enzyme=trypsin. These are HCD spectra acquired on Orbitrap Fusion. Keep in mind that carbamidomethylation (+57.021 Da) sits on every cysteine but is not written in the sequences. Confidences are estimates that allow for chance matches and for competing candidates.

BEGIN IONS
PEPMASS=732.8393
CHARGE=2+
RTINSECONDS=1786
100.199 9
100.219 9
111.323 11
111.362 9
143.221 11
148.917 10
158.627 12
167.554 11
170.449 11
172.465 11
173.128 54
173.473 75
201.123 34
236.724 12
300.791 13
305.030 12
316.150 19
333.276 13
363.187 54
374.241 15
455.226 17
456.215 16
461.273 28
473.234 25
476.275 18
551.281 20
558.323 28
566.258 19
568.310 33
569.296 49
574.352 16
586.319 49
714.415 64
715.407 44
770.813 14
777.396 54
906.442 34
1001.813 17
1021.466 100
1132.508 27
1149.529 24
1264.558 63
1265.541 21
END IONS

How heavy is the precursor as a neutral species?
The value is 1463.664 Da, the product of (m/z − 1.00728) and 2.

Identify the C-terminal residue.
Lysine, i.e. K.

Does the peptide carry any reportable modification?
No modifications to list.

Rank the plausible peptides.
SLDQDESDVISEK
Match confidence: confident, 99%

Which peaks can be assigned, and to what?
* 173.13 = a2
* 201.12 = b2
* 316.15 = b3
* 363.19 = y3
* 476.28 = y4
* 566.26 = y10-18^2
* 777.40 = y7
* 906.44 = y8
* 1021.47 = y9
* 1132.51 = y10-17
* 1149.53 = y10
* 1264.56 = y11

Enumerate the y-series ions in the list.
y3, y4, y7, y8, y9, y10 and y11.

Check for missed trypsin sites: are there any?
No.

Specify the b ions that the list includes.
b2 and b3.

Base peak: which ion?
Identity of m/z 1021.466: y9 - the last 9 residues (DESDVISEK), charge 1+.